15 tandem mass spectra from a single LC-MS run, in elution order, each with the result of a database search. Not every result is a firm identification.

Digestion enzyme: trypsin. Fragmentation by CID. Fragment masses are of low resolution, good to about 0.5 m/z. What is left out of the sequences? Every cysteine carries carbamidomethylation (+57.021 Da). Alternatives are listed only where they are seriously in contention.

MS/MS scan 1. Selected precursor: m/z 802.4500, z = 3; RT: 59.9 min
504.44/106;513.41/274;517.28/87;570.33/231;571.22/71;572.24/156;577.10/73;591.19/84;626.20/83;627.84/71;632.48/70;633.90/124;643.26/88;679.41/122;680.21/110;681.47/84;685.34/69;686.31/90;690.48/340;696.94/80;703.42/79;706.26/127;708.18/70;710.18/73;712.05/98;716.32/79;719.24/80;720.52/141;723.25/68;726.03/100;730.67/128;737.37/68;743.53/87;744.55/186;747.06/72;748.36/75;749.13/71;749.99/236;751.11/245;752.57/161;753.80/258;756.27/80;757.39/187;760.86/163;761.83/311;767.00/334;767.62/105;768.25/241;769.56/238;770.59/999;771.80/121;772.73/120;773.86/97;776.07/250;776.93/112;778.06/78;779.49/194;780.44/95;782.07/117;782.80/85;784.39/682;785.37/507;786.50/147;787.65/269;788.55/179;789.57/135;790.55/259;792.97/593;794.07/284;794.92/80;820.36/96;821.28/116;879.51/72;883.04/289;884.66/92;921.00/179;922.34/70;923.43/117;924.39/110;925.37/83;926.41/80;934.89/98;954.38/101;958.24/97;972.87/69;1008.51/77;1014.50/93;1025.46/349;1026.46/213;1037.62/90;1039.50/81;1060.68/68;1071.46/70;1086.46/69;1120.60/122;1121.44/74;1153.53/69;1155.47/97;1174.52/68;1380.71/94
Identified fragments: y5 570.33, y12²⁺ 626.20, y15²⁺ 787.65, y18²⁺ 922.34, b8 703.42, b12 1153.53, b13²⁺ 633.90, b8-H2O 685.34, b11²⁺ or y10²⁺ 513.41, y13²⁺ or b14²⁺ 690.48, y10 or b11 1025.46, y5 isotope 571.22
Assignment: AFLSAAAAKPPQLLPADTAPVAQR at M+1
Posterior probability: 0.60

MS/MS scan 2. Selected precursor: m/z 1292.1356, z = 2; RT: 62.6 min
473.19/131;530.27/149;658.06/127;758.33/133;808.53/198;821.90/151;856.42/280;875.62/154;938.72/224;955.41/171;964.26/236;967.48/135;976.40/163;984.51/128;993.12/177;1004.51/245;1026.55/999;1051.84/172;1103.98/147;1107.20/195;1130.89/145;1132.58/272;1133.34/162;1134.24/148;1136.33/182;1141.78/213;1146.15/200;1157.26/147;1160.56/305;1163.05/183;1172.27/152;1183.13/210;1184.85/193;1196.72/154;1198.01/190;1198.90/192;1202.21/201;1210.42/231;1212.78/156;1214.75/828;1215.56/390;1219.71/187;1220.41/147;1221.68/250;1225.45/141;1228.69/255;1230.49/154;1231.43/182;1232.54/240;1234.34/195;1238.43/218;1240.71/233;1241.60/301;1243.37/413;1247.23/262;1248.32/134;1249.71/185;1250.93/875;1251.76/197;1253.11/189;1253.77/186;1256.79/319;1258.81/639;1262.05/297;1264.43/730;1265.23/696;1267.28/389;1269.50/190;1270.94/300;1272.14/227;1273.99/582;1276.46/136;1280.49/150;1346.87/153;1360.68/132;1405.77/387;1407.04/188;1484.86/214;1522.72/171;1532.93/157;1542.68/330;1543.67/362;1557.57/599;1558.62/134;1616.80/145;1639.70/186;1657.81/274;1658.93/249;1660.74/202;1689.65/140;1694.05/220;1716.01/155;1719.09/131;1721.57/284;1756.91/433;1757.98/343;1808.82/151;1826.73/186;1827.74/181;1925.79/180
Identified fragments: y5 473.19, y6 530.27, y10 856.42, y11 955.41, y12 1026.55, y13 1141.78, y15 1405.77, y16 1542.68, y17 1657.81, y18 1756.91, y22²⁺ 1103.98, y24²⁺ 1198.01, b14 1557.57, b17 1826.73, b18 1925.79, b11-H2O 1160.56, b17-H2O 1808.82, y16 isotope 1543.67, b14 isotope 1558.62, y17 isotope 1658.93, y18 isotope 1757.98, b17 isotope 1827.74
Assignment: STTSSYTVVDHTYDAVVVGAGGAGLR
Posterior probability: 0.99

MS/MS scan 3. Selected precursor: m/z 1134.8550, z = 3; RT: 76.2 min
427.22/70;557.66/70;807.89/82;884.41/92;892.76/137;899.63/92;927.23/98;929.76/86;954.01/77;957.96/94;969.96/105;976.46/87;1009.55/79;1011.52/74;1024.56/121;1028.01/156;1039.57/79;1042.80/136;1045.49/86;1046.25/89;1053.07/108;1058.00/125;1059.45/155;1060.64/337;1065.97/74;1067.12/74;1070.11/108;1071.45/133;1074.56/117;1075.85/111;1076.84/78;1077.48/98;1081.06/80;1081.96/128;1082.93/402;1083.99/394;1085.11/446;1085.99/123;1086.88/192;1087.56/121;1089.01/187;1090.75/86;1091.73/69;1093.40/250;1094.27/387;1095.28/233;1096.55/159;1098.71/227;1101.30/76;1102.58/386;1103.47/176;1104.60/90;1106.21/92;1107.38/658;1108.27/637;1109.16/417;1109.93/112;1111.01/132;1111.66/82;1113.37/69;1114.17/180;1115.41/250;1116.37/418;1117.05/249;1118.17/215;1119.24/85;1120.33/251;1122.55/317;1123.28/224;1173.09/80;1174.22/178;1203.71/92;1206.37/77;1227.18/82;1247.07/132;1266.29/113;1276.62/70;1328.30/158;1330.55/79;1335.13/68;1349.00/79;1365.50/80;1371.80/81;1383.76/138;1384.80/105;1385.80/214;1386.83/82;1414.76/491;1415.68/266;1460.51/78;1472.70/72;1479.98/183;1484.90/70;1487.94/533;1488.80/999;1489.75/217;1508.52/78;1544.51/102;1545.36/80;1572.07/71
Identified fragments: y9 1045.49, y10 1102.58, y21²⁺ 1059.45, y23²⁺ 1173.09, y24²⁺ 1247.07, y25²⁺ 1328.30, y26²⁺ 1385.80, y28²⁺ 1487.94, y29²⁺ 1544.51, b5 427.22, b10-NH3 1039.57, y10 isotope 1103.47
Assignment: AAGNIFGDYFQVATYGESHGGGVGCVISGCPPR at M+2
Posterior probability: 0.65

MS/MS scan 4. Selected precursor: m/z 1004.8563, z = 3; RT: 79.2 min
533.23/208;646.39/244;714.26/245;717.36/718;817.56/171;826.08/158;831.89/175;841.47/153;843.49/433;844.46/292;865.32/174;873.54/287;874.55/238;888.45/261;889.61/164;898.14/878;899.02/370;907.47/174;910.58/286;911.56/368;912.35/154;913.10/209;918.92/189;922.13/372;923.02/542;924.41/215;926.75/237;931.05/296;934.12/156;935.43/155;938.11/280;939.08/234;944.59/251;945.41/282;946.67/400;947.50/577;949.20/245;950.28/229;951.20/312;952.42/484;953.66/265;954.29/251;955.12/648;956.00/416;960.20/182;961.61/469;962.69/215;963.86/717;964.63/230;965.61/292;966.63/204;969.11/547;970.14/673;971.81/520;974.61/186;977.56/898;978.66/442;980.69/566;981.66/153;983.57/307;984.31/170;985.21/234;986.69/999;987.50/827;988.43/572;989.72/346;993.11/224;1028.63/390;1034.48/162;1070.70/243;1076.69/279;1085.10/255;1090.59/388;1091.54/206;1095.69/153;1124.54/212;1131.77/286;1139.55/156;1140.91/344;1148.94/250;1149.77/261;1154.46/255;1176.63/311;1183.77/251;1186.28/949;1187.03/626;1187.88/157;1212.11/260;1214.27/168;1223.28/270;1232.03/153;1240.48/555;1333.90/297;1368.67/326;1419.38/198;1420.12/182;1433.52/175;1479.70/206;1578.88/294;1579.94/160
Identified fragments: y5 533.23, y6 646.39, y9 873.54, y11 1090.59, y23²⁺ 1085.10, y24²⁺ 1149.77, b9 714.26, b10 843.49, b16 1479.70, b17 1578.88, b22²⁺ 961.61, b27²⁺ 1183.77, b28²⁺ 1240.48, b31²⁺ 1368.67, b32²⁺ 1419.38, y7 or y16²⁺ 717.36, b10 isotope 844.46, y11 isotope 1091.54, b17 isotope 1579.94
Assignment: AALAGSTAAEPLDVLVVGGGATGCGVALDAATR at M+1
Posterior probability: 0.90

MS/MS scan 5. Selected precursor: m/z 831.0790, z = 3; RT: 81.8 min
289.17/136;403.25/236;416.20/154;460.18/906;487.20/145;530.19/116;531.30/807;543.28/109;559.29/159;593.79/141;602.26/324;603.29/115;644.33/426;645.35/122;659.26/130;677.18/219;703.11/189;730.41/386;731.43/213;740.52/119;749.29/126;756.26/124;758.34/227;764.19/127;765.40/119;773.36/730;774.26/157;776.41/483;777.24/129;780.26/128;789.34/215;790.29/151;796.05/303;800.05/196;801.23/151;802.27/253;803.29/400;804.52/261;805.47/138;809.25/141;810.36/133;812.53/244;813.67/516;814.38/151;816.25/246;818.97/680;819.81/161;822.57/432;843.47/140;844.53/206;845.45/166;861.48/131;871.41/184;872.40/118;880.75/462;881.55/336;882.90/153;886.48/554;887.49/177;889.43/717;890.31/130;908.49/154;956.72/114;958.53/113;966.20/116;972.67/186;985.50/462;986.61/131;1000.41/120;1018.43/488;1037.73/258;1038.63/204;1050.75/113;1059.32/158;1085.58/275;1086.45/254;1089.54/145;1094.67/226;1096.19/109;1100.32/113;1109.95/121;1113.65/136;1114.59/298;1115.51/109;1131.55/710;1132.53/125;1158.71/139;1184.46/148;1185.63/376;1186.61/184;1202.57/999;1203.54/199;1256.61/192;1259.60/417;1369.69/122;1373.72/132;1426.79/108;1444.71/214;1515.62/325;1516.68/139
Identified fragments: y3 416.20, y4 487.20, y5 602.26, y6 730.41, y7 843.47, y10 1186.61, y10²⁺ 593.79, y15²⁺ 844.53, y17²⁺ 966.20, y19²⁺ 1059.32, b5 559.29, b8 889.43, b16²⁺ 880.75, b19²⁺ 1037.73, a5 531.30, y9²⁺ or b10²⁺ 543.28, y12²⁺ or b13²⁺ 703.11, b8-H2O or b16-H2O²⁺ 871.41, y9 or b10 1085.58, y5 isotope 603.29, y6 isotope 731.43, b8 isotope 890.31
Assignment: CLVGEGWSPVFATNQIQDALQR at M+2
Posterior probability: 0.90

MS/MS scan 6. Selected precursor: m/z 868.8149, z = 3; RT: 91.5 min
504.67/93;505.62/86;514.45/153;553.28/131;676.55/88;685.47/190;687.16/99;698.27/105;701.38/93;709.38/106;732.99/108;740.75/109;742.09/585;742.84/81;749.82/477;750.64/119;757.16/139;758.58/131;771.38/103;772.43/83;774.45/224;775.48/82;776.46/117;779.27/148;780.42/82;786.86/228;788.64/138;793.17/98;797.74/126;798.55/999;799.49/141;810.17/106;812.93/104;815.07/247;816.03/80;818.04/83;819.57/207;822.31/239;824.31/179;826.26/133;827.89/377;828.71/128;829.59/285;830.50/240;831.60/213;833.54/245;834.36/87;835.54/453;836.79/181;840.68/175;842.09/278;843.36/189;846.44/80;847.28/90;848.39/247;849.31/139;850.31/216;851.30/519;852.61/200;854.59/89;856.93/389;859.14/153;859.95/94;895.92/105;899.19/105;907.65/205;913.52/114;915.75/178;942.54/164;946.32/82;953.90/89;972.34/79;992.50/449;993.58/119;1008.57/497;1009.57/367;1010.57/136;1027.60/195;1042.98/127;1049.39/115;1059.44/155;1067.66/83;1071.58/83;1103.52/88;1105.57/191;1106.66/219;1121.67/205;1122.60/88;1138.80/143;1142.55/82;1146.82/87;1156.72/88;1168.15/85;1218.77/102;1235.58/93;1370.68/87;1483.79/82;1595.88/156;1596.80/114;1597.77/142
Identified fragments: y8 1008.57, y9 1121.67, y16²⁺ 915.75, y17²⁺ 972.34, b7 774.45, b13²⁺ 685.47, b14²⁺ 742.09, b15 1595.88, b15²⁺ 798.55, b16²⁺ 847.28, b7 isotope 775.48, y8 isotope 1009.57, y9 isotope 1122.60, b15 isotope 1596.80
Assignment: NVYNGLLSPGQLLIIPQNYVIM(+15.99)K at M+1
Posterior probability: 0.45

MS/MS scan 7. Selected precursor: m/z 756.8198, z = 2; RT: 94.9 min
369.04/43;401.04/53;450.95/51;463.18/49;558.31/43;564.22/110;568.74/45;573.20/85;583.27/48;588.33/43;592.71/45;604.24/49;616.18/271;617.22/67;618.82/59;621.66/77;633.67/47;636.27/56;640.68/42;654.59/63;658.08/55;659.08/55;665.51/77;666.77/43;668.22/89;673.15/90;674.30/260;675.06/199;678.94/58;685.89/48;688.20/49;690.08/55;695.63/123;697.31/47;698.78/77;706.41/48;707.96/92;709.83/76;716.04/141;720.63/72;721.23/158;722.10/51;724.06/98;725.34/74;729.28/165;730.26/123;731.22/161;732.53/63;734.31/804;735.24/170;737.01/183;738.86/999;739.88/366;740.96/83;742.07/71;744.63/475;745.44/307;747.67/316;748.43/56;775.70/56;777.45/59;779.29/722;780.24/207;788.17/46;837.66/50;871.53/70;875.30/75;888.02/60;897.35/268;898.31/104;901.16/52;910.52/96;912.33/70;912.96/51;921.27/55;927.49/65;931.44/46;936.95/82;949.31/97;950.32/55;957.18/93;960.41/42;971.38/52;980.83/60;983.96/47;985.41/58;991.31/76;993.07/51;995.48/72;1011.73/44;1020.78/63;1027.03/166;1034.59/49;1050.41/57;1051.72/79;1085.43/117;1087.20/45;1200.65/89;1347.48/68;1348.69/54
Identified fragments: y5 616.18, y6 779.29, y8 949.31, y9 1050.41, b4 463.18, b5 564.22, b7 734.31, b8 897.35, b10 1085.43, b12 1347.48, y8-H2O 931.44, prec-H2O²⁺ 747.67, y5 isotope 617.22, b7 isotope 735.24, y6 isotope 780.24, b8 isotope 898.31, y8 isotope 950.32
Assignment: YDPSTGIYGMDFF
Posterior probability: 0.99

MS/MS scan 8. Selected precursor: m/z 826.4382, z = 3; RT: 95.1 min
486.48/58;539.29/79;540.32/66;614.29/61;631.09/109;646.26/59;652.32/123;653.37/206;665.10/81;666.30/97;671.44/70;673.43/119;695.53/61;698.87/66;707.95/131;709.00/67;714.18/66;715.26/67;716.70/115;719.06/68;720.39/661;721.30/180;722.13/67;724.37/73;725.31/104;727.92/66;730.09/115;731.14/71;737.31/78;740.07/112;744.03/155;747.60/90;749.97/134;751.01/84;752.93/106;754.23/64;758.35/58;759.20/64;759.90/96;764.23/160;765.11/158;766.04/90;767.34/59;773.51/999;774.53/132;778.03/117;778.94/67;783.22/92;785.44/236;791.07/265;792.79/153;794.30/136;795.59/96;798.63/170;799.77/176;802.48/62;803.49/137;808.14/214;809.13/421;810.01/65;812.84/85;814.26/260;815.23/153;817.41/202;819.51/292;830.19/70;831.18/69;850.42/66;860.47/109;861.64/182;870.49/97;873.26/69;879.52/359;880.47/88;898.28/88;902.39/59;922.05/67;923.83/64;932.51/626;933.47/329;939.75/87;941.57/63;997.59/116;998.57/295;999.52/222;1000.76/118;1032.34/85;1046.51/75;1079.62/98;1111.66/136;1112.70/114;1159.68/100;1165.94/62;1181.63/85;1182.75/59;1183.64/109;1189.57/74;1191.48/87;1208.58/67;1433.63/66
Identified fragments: y6 720.39, y7 819.51, y8 932.51, y10 1159.68, y11²⁺ 631.09, b9 902.39, b15²⁺ 773.51, b17²⁺ 879.52, y7-NH3 802.48, b6-NH3 614.29, b7-NH3 715.26, b14-H2O²⁺ 707.95, y6 isotope 721.30, y8 isotope 933.47
Assignment: SLTN(+0.98)DVTVADTVTNIIVPTFDIK
Posterior probability: 0.80

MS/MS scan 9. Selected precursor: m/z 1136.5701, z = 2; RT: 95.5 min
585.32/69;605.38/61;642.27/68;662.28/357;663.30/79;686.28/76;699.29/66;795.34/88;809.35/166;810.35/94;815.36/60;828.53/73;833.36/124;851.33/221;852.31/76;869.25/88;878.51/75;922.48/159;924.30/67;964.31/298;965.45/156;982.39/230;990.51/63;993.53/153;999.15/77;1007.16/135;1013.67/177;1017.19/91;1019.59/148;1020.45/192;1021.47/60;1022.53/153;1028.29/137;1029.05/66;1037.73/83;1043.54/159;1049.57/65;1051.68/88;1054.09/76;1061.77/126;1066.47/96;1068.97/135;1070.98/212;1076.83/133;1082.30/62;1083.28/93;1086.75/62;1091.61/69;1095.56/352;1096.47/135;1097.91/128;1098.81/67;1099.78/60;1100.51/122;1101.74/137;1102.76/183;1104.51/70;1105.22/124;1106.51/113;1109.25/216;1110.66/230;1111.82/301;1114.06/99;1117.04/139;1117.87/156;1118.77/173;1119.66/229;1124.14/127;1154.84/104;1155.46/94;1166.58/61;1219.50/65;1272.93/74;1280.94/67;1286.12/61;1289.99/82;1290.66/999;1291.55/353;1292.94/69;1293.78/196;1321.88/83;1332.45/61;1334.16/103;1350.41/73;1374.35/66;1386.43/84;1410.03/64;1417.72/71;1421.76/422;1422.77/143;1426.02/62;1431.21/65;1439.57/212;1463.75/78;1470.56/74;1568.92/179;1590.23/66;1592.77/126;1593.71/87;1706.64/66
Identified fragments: y5 605.38, y6 662.28, y7 809.35, y8 922.48, y9 993.53, y10 1106.51, y12 1290.66, y13 1421.76, y14 1568.92, b8 851.33, b9 982.39, b11 1166.58, b14 1463.75, b6-H2O 585.32, b7-H2O 686.28, b8-H2O 833.36, b9-H2O 964.31, b15-H2O 1592.77, y6 isotope 663.30, y7 isotope 810.35, b8 isotope 852.31, b9-H2O isotope 965.45, y12 isotope 1291.55, y13 isotope 1422.77, b15-H2O isotope 1593.71
Assignment: TDTLDGTFMPSLALFGGYRPL
Posterior probability: 0.99

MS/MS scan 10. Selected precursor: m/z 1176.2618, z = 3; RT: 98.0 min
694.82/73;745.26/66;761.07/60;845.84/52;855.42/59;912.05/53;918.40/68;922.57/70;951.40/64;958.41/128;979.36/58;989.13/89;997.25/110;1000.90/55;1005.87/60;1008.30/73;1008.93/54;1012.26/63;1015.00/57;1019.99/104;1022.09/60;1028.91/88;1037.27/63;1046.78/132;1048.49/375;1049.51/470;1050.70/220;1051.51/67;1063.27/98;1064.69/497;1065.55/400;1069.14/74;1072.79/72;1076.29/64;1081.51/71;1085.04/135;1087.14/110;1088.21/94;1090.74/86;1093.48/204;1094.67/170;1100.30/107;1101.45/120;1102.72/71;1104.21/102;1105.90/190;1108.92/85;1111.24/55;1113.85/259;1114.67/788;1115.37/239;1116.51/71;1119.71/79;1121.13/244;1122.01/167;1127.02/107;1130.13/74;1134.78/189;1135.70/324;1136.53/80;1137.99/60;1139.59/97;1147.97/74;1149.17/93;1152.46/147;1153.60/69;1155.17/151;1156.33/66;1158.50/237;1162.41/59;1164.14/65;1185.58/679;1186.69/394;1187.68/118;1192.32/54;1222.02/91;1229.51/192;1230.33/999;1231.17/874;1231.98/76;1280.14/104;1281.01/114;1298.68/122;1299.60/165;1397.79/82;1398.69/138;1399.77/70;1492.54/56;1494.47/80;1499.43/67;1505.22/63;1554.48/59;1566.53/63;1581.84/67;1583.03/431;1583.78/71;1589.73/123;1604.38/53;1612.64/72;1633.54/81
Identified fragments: y9 918.40, y12 1185.58, y13 1298.68, y14 1397.79, b18²⁺ 958.41, b19²⁺ 1015.00, b20²⁺ 1064.69, y12 isotope 1186.69
Assignment: AVDDSMINDYAGHNDAILLVVIPAVQAAEVASSR at M+2
Posterior probability: 0.55

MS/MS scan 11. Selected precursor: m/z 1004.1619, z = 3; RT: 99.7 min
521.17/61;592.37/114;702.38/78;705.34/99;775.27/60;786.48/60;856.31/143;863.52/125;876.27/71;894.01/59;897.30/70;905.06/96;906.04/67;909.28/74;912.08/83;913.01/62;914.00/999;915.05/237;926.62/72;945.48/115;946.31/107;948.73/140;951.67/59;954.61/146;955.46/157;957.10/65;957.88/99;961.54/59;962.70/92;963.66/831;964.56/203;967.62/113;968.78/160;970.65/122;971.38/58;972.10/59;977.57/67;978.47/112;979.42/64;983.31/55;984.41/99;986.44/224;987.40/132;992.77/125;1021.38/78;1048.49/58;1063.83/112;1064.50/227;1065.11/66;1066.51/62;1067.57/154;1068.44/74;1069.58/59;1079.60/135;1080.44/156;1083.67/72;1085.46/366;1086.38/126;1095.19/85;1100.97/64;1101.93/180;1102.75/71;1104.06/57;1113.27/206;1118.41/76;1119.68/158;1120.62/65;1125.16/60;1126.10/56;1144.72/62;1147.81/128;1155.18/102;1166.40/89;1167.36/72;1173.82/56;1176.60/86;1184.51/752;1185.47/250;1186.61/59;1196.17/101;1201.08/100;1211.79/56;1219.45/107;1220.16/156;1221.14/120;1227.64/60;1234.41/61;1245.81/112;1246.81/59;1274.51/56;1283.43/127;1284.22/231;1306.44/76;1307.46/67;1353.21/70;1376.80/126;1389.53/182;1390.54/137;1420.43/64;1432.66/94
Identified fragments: y4 521.17, y5 592.37, y6 705.34, y8 863.52, y9 978.47, y10 1079.60, y17²⁺ 914.00, y18²⁺ 963.66, y20²⁺ 1048.49, y21²⁺ 1113.27, b10 986.44, b11 1085.46, b12 1184.51, b25²⁺ 1245.81, b28²⁺ 1432.66, b9-H2O 897.30, b24-H2O²⁺ 1201.08, y9 isotope 979.42, b10 isotope 987.40, b11 isotope 1086.38, b12 isotope 1185.47
Assignment: ASENGDLVEAVVPFMGESVTDGTLANFLK
Posterior probability: 0.90

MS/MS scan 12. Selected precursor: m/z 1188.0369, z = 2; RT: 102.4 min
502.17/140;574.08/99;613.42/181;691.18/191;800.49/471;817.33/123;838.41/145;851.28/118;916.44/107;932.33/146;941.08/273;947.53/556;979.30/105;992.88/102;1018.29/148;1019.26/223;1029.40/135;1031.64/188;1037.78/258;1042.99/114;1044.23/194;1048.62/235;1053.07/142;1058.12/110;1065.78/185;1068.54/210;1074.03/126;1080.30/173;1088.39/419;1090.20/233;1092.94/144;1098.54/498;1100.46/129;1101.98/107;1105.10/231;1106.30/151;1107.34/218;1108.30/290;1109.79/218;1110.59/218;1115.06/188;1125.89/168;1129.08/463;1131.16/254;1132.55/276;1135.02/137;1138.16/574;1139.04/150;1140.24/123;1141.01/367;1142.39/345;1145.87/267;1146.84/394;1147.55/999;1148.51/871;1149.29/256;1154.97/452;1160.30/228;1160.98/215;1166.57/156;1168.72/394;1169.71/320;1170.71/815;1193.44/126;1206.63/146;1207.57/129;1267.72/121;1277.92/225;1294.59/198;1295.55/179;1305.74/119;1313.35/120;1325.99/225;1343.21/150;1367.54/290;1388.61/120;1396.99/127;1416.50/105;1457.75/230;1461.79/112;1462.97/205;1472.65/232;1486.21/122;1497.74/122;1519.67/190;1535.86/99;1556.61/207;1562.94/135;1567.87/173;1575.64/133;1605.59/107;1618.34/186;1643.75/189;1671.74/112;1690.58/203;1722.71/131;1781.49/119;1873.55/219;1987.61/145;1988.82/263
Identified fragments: y4 502.17, y7 800.49, y8 947.53, y10 1147.55, y11 1294.59, b14-NH3 1671.74, y10 isotope 1148.51, y11 isotope 1295.55
Assignment: TAYSYFFEAFEAFNALDDPR at M+1
Posterior probability: 0.60

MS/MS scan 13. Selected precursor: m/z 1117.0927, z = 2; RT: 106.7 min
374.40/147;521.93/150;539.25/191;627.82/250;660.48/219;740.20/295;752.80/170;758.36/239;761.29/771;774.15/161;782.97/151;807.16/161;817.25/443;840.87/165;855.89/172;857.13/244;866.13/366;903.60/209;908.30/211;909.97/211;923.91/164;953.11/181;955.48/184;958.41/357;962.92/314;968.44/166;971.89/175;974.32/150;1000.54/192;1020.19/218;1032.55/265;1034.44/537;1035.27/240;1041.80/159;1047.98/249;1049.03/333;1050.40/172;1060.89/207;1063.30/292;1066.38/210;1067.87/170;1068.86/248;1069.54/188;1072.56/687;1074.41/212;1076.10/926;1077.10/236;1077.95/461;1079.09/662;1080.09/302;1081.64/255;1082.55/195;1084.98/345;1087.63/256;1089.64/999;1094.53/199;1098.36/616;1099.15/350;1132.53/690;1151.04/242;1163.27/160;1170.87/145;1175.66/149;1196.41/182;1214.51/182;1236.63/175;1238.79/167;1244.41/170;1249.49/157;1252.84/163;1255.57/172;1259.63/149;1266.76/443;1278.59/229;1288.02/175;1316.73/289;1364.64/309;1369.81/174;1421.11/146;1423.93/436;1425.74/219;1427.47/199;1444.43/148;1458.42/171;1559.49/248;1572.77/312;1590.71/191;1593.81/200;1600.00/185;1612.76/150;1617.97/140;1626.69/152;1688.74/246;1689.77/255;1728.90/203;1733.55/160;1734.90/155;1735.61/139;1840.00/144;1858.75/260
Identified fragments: y6 660.48, y12 1316.73, y16 1734.90, b12 1259.63, b15 1572.77, y9-H2O 955.48, y10-NH3 1069.54, b18-H2O 1840.00, b8 or y15²⁺ 817.25
Assignment: LLGDVTAFVDDIAEIDGLSLR at M+1
Posterior probability: 0.25
Not ruled out: QQQNLKAGSIMMSAELRLSK - 0.10
Another sequence also explains some of the peaks.

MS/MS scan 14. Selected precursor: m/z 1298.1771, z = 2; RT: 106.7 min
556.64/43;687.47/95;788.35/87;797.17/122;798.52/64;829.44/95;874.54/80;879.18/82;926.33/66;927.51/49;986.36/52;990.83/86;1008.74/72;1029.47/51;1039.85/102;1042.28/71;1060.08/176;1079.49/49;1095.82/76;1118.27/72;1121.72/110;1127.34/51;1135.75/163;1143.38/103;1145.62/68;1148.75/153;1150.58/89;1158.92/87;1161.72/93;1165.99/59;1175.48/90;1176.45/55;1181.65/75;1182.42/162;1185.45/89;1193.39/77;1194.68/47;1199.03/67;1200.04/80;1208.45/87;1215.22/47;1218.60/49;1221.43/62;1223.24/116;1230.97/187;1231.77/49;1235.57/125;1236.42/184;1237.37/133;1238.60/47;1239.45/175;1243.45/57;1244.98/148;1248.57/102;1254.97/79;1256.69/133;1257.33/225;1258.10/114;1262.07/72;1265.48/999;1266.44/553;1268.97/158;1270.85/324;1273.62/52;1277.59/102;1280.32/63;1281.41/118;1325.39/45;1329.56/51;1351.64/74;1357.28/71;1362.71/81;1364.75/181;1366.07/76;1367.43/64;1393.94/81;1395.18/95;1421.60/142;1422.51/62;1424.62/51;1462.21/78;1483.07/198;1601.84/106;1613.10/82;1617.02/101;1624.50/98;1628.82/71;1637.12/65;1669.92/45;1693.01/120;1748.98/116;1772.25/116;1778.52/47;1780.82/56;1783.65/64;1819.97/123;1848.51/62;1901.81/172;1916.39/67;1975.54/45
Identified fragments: y6 797.17, y7 926.33, y10 1265.48, y11 1364.75, y12 1421.60, b9 874.54, b14 1329.56, y10-NH3 1248.57, b11-H2O 1042.28, y10 isotope 1266.44, y12 isotope 1422.51
Assignment: SFGIDALLGADLGVPELENVVFYR at M+1
Posterior probability: 0.90

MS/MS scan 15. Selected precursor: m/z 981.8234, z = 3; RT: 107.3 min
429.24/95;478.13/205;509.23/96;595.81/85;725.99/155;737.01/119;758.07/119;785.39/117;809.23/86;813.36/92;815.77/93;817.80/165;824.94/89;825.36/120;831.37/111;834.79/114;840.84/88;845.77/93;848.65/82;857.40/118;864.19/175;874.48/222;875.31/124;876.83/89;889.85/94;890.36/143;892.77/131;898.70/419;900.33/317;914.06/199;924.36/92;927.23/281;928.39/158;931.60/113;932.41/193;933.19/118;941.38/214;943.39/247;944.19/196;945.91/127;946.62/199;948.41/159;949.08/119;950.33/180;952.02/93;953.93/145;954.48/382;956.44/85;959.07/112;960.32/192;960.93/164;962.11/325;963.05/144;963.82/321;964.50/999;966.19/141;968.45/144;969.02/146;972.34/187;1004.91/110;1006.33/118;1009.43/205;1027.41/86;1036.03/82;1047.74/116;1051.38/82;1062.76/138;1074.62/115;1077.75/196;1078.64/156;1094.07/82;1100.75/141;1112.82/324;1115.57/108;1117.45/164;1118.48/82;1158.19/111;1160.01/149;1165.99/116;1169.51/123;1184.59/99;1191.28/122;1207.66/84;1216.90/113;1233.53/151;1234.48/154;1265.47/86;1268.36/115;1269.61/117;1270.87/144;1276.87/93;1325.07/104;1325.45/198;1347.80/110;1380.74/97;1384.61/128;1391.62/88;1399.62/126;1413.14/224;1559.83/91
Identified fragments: y7 825.36, y8 954.48, y9 1117.45, y22²⁺ 1169.51, b11 1115.57, b14 1384.61, b25²⁺ 1325.45, b8-NH3 813.36, b10-H2O 968.45, y4 or y8²⁺ 478.13, y9 isotope 1118.48
Assignment: LDNFDGPAVGEVAVEAQLYEEAFAIFK at M+1
Posterior probability: 0.60
Not ruled out: LDNFDGPAVGEVAVEAQ(+0.98)LYEEAFAIFK - 0.10; LDN(+0.98)FDGPAVGEVAVEAQLYEEAFAIFK - 0.05
Deamidation and a 13C precursor both add about 1 Da.